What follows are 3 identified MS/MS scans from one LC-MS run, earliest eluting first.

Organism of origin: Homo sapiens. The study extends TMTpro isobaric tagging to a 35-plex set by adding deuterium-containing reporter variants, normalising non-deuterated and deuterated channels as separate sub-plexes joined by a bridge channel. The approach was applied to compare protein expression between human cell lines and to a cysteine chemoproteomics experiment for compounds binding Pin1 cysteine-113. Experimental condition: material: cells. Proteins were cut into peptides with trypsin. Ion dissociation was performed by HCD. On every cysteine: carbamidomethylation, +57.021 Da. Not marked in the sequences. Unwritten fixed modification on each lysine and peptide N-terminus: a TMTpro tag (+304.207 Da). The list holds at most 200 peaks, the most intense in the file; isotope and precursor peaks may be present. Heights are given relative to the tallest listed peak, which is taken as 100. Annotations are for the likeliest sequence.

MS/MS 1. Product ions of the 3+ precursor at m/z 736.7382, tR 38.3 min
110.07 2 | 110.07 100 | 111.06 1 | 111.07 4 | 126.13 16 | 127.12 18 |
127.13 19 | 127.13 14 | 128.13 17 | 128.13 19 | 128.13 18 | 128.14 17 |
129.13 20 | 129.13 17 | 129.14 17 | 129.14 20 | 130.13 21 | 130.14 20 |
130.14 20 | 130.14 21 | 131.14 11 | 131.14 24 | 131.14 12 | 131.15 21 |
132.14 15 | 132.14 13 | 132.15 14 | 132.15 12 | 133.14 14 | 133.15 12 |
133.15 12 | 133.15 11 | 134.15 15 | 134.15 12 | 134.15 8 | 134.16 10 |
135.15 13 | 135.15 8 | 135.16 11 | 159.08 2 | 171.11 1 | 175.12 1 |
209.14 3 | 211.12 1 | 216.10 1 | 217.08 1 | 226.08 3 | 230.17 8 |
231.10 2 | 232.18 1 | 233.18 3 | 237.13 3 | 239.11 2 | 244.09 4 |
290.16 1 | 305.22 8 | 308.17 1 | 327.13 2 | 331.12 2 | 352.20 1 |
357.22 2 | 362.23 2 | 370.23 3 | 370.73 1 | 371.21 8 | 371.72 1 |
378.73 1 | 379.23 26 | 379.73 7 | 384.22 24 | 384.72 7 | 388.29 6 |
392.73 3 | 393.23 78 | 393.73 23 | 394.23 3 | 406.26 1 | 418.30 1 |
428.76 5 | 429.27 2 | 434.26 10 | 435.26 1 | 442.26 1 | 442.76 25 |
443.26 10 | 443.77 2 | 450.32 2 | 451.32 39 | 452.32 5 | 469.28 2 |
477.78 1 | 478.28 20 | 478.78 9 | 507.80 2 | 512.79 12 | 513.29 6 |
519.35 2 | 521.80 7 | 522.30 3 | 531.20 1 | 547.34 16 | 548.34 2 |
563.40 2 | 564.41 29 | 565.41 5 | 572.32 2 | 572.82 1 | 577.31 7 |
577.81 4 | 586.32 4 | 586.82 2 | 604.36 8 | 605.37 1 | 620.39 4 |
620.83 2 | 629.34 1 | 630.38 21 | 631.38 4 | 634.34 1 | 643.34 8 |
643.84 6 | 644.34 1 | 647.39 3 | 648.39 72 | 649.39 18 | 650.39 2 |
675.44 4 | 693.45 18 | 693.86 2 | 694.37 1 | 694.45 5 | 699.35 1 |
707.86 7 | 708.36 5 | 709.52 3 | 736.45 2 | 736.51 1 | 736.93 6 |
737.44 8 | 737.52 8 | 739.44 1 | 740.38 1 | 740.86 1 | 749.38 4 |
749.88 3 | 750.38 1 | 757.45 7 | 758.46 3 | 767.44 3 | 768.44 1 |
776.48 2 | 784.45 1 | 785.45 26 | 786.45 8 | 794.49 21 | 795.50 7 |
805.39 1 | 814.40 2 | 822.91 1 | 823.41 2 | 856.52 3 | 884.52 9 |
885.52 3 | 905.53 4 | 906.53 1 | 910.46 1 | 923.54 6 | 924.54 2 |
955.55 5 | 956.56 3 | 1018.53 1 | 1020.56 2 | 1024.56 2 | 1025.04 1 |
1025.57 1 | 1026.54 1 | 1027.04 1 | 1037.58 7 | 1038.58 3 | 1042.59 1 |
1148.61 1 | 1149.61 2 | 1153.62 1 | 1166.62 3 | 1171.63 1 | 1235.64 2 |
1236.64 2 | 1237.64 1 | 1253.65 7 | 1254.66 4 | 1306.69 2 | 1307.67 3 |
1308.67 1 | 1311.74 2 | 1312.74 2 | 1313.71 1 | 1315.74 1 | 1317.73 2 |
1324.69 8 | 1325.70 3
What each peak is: 451.32 y(1), 564.41 y(2), 693.45 y(3), 794.49 y(4), 923.54 y(5), 1037.58 y(6), 1166.62 y(7), 1253.65 y(8), 1324.69 y(9), 434.26 b(1), 547.34 b(2), 648.39 b(3), 785.45 b(4), 393.23 b(4) 2+, 884.52 b(5), 442.76 b(5) 2+, 955.55 b(6), 478.28 b(6) 2+, 1042.59 b(7), 521.80 b(7) 2+, 1171.63 b(8), 586.32 b(8) 2+, 643.34 b(9) 2+, 707.86 b(10) 2+, 822.91 b(12) 2+, 675.44 y(3)-H2O, 776.48 y(4)-H2O, 905.53 y(5)-H2O, 1148.61 y(7)-H2O, 1149.61 y(7)-NH3, 1235.64 y(8)-H2O, 1236.64 y(8)-NH3, 1306.69 y(9)-H2O, 1307.67 y(9)-NH3, 630.38 b(3)-H2O, 767.44 b(4)-H2O, 384.22 b(4)-H2O 2+, 469.28 b(6)-H2O 2+, 512.79 b(7)-H2O 2+, 1153.62 b(8)-H2O, 577.31 b(8)-H2O 2+, 634.34 b(9)-H2O 2+, 699.35 b(10)-NH3 2+, 749.38 b(11)-H2O 2+, 814.40 b(12)-NH3 2+, 406.26 a(1), 519.35 a(2), 620.39 a(3), 757.45 a(4), 856.52 a(5), 159.08 int. AS, 171.11 int. VA, 209.14 int. HV-CO, 211.12 int. TH-CO, 216.10 int. EN-CO, 217.08 int. SE, 226.08 int. EN-H2O, 231.10 int. ET, 237.13 int. HV, 239.11 int. TH, 244.09 int. EN, 308.17 int. HVA, 331.12 int. SEN, 352.20 int. LTH, 110.07 immonium H, 305.22 cleaved tag, 126.13 tag reporter, 127.12 tag reporter, 127.13 tag reporter, 127.13 tag reporter, 128.13 tag reporter, 128.13 tag reporter, 128.13 tag reporter, 128.14 tag reporter, 129.13 tag reporter, 129.13 tag reporter, 129.14 tag reporter, 129.14 tag reporter, 130.13 tag reporter, 130.14 tag reporter, 130.14 tag reporter, 130.14 tag reporter, 131.14 tag reporter, 131.14 tag reporter, 131.14 tag reporter, 131.15 tag reporter, 132.14 tag reporter, 132.14 tag reporter, 132.15 tag reporter, 132.15 tag reporter, 133.14 tag reporter, 133.15 tag reporter, 133.15 tag reporter, 133.15 tag reporter, 134.15 tag reporter, 134.15 tag reporter, 134.15 tag reporter, 134.16 tag reporter, 135.15 tag reporter, 135.15 tag reporter, 135.16 tag reporter, 111.07 immonium H 13C, 384.72 b(4)-H2O 2+ 13C, 393.73 b(4) 2+ 13C, 394.23 b(4) 2+ 13C2, 435.26 b(1) 13C, 443.26 b(5) 2+ 13C, 443.77 b(5) 2+ 13C2, 452.32 y(1) 13C, 478.78 b(6) 2+ 13C, 513.29 b(7)-H2O 2+ 13C, 522.30 b(7) 2+ 13C, 548.34 b(2) 13C, 565.41 y(2) 13C, 577.81 b(8)-H2O 2+ 13C, 586.82 b(8) 2+ 13C, 631.38 b(3)-H2O 13C, 643.84 b(9) 2+ 13C, 644.34 b(9) 2+ 13C2, 649.39 b(3) 13C, 650.39 b(3) 13C2, 694.45 y(3) 13C, 708.36 b(10) 2+ 13C, 749.88 b(11)-H2O 2+ 13C, 750.38 b(11)-H2O 2+ 13C2, 758.46 a(4) 13C, 768.44 b(4)-H2O 13C, 786.45 b(4) 13C, 795.50 y(4) 13C, 823.41 b(12) 2+ 13C, 885.52 b(5) 13C, 906.53 y(5)-H2O 13C, 924.54 y(5) 13C, 956.56 b(6) 13C, 1038.58 y(6) 13C, 1237.64 y(8)-NH3 13C, 1254.66 y(8) 13C, 1308.67 y(9)-NH3 13C, 1325.70 y(9) 13C
Shortlist: {"ELTHVASENETELK": "99%"}

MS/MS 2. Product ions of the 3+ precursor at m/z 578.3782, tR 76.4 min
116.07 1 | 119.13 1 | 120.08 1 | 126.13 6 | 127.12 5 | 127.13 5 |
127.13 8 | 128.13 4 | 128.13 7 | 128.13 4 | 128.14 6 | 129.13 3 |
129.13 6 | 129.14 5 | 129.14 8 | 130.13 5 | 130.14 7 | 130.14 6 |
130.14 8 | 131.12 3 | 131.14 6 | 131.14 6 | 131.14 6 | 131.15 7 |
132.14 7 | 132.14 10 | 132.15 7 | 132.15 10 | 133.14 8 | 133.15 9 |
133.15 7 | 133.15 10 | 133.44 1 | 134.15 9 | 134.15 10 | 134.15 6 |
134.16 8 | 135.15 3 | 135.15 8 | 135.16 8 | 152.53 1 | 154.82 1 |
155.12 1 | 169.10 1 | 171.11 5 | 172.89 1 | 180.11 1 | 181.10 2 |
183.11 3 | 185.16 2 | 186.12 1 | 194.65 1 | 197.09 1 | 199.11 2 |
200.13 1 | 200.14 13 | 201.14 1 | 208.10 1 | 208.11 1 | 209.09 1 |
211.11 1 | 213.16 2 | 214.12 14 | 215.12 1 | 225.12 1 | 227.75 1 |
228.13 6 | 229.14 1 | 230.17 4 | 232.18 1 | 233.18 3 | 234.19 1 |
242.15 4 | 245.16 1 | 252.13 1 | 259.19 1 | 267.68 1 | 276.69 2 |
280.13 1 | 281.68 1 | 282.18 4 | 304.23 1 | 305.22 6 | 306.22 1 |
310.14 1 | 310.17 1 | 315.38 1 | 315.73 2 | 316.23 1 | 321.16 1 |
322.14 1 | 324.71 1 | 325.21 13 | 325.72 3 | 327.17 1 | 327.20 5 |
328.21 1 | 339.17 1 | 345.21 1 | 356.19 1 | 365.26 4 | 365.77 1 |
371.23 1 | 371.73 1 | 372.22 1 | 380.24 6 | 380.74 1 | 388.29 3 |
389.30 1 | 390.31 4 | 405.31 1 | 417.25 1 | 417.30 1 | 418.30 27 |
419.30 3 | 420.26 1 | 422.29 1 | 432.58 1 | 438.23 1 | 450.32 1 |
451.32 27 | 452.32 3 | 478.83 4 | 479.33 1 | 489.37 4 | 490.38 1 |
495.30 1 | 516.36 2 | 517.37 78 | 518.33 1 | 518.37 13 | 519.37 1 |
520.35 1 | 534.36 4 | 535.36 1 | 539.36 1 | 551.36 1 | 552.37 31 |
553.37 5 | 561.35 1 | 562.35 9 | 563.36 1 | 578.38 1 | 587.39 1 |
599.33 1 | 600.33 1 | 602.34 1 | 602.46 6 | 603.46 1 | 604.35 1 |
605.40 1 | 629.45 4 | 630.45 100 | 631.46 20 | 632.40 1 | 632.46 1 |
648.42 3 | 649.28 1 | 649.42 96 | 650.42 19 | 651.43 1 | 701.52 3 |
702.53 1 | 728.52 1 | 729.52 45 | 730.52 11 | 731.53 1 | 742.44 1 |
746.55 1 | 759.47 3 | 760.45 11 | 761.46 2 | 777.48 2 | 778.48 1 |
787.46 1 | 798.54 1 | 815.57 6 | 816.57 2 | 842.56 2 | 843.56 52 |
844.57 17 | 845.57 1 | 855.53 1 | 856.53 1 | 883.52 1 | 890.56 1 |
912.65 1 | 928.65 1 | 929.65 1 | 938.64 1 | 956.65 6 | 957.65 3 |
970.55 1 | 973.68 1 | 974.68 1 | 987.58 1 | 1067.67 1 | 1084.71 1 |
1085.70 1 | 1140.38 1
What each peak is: 451.32 y(1), 552.37 y(2), 276.69 y(2) 2+, 649.42 y(3), 325.21 y(3) 2+, 777.48 y(4), 890.56 y(5), 418.30 b(1), 517.37 b(2), 630.45 b(3), 729.52 b(4), 843.56 b(5), 956.65 b(6), 1084.71 b(7), 534.36 y(2)-H2O, 267.68 y(2)-H2O 2+, 759.47 y(4)-H2O, 760.45 y(4)-NH3, 380.24 y(4)-H2O 2+, 987.58 y(6)-NH3, 938.64 b(6)-H2O, 1067.67 b(7)-NH3, 390.31 a(1), 489.37 a(2), 602.46 a(3), 701.52 a(4), 815.57 a(5), 928.65 a(6), 578.38 p 3+, 171.11 int. PT-CO, 181.10 int. PT-H2O, 185.16 int. VI-CO, 186.12 int. VN-CO, 199.11 int. PT, 200.14 int. NL-CO, 213.16 int. VI, 214.12 int. VN, 228.13 int. NL, 242.15 int. LQ, 327.17 int. QPT, 327.20 int. IVN, 356.19 int. NLQ, 305.22 cleaved tag, 126.13 tag reporter, 127.12 tag reporter, 127.13 tag reporter, 127.13 tag reporter, 128.13 tag reporter, 128.13 tag reporter, 128.13 tag reporter, 128.14 tag reporter, 129.13 tag reporter, 129.13 tag reporter, 129.14 tag reporter, 129.14 tag reporter, 130.13 tag reporter, 130.14 tag reporter, 130.14 tag reporter, 130.14 tag reporter, 131.14 tag reporter, 131.14 tag reporter, 131.14 tag reporter, 131.15 tag reporter, 132.14 tag reporter, 132.14 tag reporter, 132.15 tag reporter, 132.15 tag reporter, 133.14 tag reporter, 133.15 tag reporter, 133.15 tag reporter, 133.15 tag reporter, 134.15 tag reporter, 134.15 tag reporter, 134.15 tag reporter, 134.16 tag reporter, 135.15 tag reporter, 135.15 tag reporter, 135.16 tag reporter, 201.14 int. NL-CO 13C, 215.12 int. VN 13C, 229.14 int. NL 13C, 306.22 cleaved tag 13C, 325.72 y(3) 2+ 13C, 328.21 int. IVN 13C, 380.74 y(4)-H2O 2+ 13C, 419.30 b(1) 13C, 452.32 y(1) 13C, 490.38 a(2) 13C, 518.37 b(2) 13C, 519.37 b(2) 13C2, 535.36 y(2)-H2O 13C, 553.37 y(2) 13C, 603.46 a(3) 13C, 631.46 b(3) 13C, 632.46 b(3) 13C2, 650.42 y(3) 13C, 651.43 y(3) 13C2, 702.53 a(4) 13C, 730.52 b(4) 13C, 731.53 b(4) 13C2, 761.46 y(4)-NH3 13C, 778.48 y(4) 13C, 816.57 a(5) 13C, 844.57 b(5) 13C, 845.57 b(5) 13C2, 929.65 a(6) 13C, 957.65 b(6) 13C, 1085.70 b(7) 13C
Shortlist: {"LVIVNLQPTK": "99%"}

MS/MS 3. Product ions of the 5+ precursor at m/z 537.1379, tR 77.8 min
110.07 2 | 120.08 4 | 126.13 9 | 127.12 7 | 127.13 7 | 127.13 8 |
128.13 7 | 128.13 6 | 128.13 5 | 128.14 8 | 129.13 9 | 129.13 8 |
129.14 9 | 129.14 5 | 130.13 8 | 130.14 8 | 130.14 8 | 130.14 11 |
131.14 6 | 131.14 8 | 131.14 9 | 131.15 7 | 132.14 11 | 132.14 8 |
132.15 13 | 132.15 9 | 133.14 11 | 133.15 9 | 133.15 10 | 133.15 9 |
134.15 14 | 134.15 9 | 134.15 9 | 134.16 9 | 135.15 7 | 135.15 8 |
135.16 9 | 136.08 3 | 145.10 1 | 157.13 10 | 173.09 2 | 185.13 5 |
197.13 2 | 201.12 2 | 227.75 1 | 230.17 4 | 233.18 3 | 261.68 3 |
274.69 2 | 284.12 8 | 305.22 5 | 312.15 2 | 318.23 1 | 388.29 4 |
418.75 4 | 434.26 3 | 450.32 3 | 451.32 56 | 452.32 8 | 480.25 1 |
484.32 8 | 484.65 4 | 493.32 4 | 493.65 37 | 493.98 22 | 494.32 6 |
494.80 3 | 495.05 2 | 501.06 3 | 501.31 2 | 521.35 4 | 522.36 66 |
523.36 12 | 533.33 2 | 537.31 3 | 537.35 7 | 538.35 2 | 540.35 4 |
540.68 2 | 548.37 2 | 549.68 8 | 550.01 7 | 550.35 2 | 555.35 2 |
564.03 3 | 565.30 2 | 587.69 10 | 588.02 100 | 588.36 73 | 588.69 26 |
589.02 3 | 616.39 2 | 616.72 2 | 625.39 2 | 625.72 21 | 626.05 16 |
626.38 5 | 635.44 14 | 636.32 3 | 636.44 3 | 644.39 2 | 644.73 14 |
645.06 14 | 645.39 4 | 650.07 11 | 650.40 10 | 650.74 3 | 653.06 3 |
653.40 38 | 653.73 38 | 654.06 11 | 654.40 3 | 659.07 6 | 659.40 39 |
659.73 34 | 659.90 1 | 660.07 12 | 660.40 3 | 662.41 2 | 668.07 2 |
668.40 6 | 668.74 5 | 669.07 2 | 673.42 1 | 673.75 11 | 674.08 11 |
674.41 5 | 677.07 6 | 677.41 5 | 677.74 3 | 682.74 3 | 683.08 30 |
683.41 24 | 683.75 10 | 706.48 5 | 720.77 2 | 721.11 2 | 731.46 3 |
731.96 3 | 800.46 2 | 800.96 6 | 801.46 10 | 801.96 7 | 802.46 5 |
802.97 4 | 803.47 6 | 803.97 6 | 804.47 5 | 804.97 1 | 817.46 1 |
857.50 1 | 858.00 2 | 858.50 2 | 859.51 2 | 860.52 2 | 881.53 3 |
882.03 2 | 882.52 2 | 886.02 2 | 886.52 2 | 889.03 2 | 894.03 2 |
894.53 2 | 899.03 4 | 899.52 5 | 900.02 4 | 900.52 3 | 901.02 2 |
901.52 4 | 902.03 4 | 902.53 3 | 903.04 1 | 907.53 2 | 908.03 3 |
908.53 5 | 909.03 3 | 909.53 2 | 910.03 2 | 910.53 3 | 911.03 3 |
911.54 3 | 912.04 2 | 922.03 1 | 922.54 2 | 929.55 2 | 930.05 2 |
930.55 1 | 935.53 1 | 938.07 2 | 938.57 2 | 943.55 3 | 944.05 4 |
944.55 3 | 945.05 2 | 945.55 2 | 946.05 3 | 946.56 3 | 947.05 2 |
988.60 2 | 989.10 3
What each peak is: 451.32 y(1), 522.36 y(2), 261.68 y(2) 2+, 635.44 y(3), 318.23 y(3) 2+, 706.48 y(4), 434.26 b(1), 533.33 b(2), 418.75 b(4) 2+, 493.65 b(7) 3+, 549.68 b(9) 3+, 881.53 b(10) 2+, 588.02 b(10) 3+, 938.07 b(11) 2+, 625.72 b(11) 3+, 988.60 b(12) 2+, 659.40 b(12) 3+, 683.08 b(13) 3+, 720.77 b(14) 3+, 731.46 b(7)-NH3 2+, 145.10 int. TA-CO, 157.13 int. AL-CO, 173.09 int. TA, 185.13 int. AL, 284.12 int. PAD, 120.08 immonium F, 305.22 cleaved tag, 126.13 tag reporter, 127.12 tag reporter, 127.13 tag reporter, 127.13 tag reporter, 128.13 tag reporter, 128.13 tag reporter, 128.13 tag reporter, 128.14 tag reporter, 129.13 tag reporter, 129.13 tag reporter, 129.14 tag reporter, 129.14 tag reporter, 130.13 tag reporter, 130.14 tag reporter, 130.14 tag reporter, 130.14 tag reporter, 131.14 tag reporter, 131.14 tag reporter, 131.14 tag reporter, 131.15 tag reporter, 132.14 tag reporter, 132.14 tag reporter, 132.15 tag reporter, 132.15 tag reporter, 133.14 tag reporter, 133.15 tag reporter, 133.15 tag reporter, 133.15 tag reporter, 134.15 tag reporter, 134.15 tag reporter, 134.15 tag reporter, 134.16 tag reporter, 135.15 tag reporter, 135.15 tag reporter, 135.16 tag reporter, 452.32 y(1) 13C, 493.98 b(7) 3+ 13C, 494.32 b(7) 3+ 13C2, 523.36 y(2) 13C, 550.01 b(9) 3+ 13C, 550.35 b(9) 3+ 13C2, 588.36 b(10) 3+ 13C, 588.69 b(10) 3+ 13C2, 589.02 b(10) 3+ 13C3, 626.05 b(11) 3+ 13C, 626.38 b(11) 3+ 13C2, 636.44 y(3) 13C, 659.73 b(12) 3+ 13C, 660.07 b(12) 3+ 13C2, 660.40 b(12) 3+ 13C3, 683.41 b(13) 3+ 13C, 683.75 b(13) 3+ 13C2, 721.11 b(14) 3+ 13C, 731.96 b(7)-NH3 2+ 13C, 882.03 b(10) 2+ 13C, 938.57 b(11) 2+ 13C, 989.10 b(12) 2+ 13C
Shortlist: {"EVFRPLKPADLTALAK": "99%"}